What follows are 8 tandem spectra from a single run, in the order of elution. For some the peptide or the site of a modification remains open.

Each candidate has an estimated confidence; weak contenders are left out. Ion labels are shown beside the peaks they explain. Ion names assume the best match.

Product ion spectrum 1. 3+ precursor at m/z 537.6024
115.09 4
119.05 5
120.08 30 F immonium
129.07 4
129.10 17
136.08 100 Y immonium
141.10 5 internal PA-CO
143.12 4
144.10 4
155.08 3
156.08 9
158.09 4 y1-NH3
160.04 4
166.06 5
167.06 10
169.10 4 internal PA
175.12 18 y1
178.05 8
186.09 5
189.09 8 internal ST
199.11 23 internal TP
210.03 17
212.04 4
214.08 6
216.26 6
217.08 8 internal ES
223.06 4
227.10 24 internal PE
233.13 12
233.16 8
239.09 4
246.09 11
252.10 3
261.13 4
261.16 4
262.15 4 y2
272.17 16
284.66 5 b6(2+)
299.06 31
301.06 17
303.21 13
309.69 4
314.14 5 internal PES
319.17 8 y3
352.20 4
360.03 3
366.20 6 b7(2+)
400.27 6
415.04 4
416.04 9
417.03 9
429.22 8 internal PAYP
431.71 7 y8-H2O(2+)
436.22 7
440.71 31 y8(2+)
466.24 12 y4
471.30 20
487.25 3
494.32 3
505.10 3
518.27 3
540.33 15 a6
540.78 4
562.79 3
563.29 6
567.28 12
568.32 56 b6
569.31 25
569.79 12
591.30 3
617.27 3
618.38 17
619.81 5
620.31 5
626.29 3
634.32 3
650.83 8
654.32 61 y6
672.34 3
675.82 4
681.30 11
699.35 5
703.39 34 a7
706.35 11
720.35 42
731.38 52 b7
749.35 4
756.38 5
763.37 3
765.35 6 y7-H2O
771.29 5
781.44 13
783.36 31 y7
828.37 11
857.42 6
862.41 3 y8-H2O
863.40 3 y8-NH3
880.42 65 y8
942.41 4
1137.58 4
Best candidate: GR[Dimethyl]GTPAYPESTFGSR [75%]; or another sequence or form [25%]

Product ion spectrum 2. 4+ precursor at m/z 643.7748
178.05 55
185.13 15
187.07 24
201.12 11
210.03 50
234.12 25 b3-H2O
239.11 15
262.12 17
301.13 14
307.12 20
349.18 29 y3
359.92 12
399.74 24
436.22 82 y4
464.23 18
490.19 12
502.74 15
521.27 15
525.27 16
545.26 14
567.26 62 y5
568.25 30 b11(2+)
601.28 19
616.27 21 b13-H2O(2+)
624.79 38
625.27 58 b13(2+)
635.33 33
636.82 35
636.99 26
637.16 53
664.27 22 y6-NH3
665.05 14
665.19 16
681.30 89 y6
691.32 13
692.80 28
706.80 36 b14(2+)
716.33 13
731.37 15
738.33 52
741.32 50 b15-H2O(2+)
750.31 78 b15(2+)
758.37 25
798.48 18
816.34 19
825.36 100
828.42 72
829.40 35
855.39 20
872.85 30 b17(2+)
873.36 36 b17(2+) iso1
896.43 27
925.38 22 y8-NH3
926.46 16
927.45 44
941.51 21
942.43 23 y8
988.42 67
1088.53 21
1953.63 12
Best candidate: GPPSR[Dimethyl]GGHMDDGGYSMNFNMSSSR [30%]; or another sequence or form [70%]

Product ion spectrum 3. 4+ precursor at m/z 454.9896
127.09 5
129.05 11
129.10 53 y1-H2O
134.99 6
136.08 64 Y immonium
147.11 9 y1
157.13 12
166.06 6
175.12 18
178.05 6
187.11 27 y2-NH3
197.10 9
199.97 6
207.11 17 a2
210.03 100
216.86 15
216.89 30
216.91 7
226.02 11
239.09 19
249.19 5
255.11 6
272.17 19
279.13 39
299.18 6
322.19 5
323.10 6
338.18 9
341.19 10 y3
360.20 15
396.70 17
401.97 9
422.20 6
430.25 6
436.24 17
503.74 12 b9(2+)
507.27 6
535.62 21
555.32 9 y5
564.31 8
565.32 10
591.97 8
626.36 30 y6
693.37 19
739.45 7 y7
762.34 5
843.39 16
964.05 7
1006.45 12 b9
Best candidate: YADRISANDAIATLHGK picked at isotope +1 [85%]; or another sequence or form [15%]
Modifications: none
Chemical formula: C78H126N24O26
Theoretical neutral mass: 1814.9275 Da
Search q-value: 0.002

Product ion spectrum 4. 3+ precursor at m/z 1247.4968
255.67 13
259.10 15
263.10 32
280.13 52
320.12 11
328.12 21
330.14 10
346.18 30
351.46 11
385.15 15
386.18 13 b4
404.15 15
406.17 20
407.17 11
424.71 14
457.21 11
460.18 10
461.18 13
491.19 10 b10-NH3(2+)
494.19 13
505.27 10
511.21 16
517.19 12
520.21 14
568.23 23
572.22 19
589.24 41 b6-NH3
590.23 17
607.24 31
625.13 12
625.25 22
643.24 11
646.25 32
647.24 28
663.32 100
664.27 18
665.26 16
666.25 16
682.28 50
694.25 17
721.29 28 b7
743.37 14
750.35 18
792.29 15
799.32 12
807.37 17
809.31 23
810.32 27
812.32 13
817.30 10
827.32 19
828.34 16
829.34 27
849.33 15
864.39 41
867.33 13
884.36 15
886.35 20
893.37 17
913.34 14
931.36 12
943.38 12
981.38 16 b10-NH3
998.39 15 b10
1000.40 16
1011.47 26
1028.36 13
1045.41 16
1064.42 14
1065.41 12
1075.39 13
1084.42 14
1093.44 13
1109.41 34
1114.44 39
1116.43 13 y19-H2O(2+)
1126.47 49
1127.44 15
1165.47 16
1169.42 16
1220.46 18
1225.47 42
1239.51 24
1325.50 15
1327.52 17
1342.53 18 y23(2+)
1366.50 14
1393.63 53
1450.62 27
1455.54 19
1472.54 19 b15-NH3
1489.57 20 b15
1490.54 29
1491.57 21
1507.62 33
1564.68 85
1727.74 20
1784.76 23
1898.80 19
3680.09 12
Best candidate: RGGDGYDGGYGGFDDYGGYNNYGYGNDGFDDRM[Oxidation]R picked at isotope +2 [60%]; or another sequence or form [40%]

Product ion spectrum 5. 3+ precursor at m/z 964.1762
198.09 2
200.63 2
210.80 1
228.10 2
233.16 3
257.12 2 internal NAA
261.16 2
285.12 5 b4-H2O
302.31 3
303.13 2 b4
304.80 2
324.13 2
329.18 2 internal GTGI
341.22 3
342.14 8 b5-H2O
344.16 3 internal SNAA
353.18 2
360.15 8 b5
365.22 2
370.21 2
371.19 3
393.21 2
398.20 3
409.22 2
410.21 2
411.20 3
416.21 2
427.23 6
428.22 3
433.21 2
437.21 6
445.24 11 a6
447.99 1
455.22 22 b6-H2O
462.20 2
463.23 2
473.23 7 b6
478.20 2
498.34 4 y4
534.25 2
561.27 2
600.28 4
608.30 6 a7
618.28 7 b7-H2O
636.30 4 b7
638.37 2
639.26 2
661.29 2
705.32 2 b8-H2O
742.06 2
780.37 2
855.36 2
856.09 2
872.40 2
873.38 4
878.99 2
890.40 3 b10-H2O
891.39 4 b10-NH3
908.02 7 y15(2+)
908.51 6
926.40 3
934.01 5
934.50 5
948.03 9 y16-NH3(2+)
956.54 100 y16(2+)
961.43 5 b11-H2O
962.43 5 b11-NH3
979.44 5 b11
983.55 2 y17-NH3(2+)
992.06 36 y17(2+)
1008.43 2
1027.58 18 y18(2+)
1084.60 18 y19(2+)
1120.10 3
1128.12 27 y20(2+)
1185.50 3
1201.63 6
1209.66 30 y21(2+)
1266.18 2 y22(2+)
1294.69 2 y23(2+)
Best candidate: GSGTGIYSNAAPPPVTYQGNLYR[Dimethyl]PLLR [35%]; or another sequence or form [65%]

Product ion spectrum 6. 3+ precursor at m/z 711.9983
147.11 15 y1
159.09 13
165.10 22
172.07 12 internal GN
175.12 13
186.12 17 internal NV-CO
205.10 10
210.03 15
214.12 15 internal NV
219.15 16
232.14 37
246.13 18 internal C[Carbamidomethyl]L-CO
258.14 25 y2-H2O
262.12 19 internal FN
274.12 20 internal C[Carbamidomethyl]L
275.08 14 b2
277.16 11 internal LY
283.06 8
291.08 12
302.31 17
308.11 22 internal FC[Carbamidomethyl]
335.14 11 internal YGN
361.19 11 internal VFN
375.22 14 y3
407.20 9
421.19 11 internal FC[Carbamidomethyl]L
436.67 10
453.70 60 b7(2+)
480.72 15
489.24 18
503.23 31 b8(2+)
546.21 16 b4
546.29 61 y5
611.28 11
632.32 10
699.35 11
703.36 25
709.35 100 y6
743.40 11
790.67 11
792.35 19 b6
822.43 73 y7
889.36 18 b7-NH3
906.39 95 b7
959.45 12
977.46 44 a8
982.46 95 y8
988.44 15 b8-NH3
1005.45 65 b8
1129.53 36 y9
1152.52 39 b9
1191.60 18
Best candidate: NC[Carbamidomethyl]DRVFNVFC[Carbamidomethyl]LYGNVEK [99%]
Modifications: carbamidomethylation on C2 and carbamidomethylation on C10
Chemical formula: C93H140N26O28S2
Theoretical neutral mass: 2132.9772 Da
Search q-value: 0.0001

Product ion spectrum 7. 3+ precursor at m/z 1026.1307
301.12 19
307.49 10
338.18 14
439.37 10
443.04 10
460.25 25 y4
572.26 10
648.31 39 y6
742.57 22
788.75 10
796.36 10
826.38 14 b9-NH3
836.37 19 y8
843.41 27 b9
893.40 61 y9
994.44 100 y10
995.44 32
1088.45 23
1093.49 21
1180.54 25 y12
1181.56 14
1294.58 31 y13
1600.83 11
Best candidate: IGSSNMGPVGSGISGGM[Oxidation]GSMNSVTGGMGMGLDR picked at isotope +2 [50%]; or IGSSNMGPVGSGISGGMGSM[Oxidation]NSVTGGMGMGLDR picked at isotope +2 [25%]; or IGSSNM[Oxidation]GPVGSGISGGMGSMNSVTGGMGMGLDR picked at isotope +2 [15%]; or another sequence or form [10%]
Too few site-determining ions to place the modification firmly.

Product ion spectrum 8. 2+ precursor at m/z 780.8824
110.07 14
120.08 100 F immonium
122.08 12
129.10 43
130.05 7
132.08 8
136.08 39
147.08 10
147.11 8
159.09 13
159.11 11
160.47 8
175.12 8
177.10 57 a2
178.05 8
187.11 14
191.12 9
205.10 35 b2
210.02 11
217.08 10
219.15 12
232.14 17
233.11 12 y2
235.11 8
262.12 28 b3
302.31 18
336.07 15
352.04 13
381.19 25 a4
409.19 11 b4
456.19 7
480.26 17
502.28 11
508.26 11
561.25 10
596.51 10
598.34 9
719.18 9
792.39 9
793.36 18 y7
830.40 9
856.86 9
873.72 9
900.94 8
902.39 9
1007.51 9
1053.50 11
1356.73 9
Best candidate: GFGFVLFKESESVD [80%]; or another sequence or form [20%]

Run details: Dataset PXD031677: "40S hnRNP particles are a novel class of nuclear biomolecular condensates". The biological material was derived from Homo sapiens. Digested with trypsin.